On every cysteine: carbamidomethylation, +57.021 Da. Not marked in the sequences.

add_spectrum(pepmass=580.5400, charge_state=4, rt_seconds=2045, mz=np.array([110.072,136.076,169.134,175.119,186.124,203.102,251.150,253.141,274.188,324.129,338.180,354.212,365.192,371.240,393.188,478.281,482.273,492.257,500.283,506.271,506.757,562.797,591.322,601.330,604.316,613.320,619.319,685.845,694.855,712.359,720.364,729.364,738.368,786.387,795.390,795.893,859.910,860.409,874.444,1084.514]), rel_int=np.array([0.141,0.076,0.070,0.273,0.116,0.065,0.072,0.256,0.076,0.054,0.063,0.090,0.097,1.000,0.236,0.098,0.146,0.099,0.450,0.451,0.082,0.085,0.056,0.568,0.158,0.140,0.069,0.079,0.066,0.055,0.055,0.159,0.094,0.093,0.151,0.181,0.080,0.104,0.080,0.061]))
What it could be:
#1 PASHLPVGDHLTYSNETEPVR (very strong)
Modifications: none | Chemical formula: C101H155N29O34 | Cleavages seen: 13 of 20 | From protein: Protein FAM13C (FAM13C, Q8NE31) | Residues: 466-486 | Protein's organism: Homo sapiens | Order not shown by the fragments: P1-H4, P6-D9, H10-L11
Annotation: 175.119 y1, 274.188 y2, 371.240 y3, 186.124 y3++, 500.283 y4, 601.330 y5, 393.188 b4, 506.271 b5, 874.444 b9, 562.797 b11++, 613.320 b12++, 694.855 b13++, 738.368 b14++, 795.390 b15++, 859.910 b16++, 354.212 y3-NH3, 482.273 y4-H2O, 712.359 y6-H2O, 604.316 b12-H2O++, 685.845 b13-H2O++, 729.364 b14-H2O++, 786.387 b15-H2O++, 365.192 a4, 478.281 a5, 251.150 HL internal, 338.180 SHL internal, 619.319 PVGDHL internal, 110.072 imm H, 136.076 imm Y, 795.893 b15++ isotope, 860.409 b16++ isotope

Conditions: Sample organism: Homo sapiens. Fragmentation by HCD.